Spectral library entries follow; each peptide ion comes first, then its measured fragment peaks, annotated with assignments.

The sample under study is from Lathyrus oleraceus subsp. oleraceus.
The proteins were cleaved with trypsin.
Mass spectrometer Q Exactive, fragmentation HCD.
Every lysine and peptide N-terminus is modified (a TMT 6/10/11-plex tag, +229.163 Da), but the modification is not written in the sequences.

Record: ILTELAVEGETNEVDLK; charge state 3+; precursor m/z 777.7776
[686.428,100%] <b(4)>
[870.550,79%] <b(6)>
[230.170,73%] <tag ion>
[799.514,72%] <b(5)>
[489.360,59%] <y(2)>
[376.276,59%] <y(1)>
[604.388,45%] <y(3)>
[343.254,33%] <b(1)>
[703.456,28%] <y(4)>
[120.081,25%]
[456.338,23%] <b(2)>
[315.260,18%] <a(1)>
[969.617,18%] <b(7)>
[557.387,15%] <b(3)>
[216.098,14%] <internal TN>
[771.518,12%] <a(5)>
[213.087,12%]
[136.076,12%]
[244.093,12%] <internal NE>
[658.435,12%] <a(4)>
[254.113,9%]
[400.261,9%]
[270.108,8%]
[1099.662,8%]
[298.104,8%]
[345.140,8%] <internal ETN>
[229.118,7%] <internal VE>
[327.129,7%] <internal ETN-18>
[864.591,7%]
[947.537,7%]
[143.118,7%]
[187.072,7%] <internal EG>
[175.119,7%]
[226.082,7%] <internal NE-18>
[195.076,6%]
[477.326,6%]
[982.092,6%]
[1518.050,6%]
[185.092,6%]
[211.591,6%]
Certainty: 0.99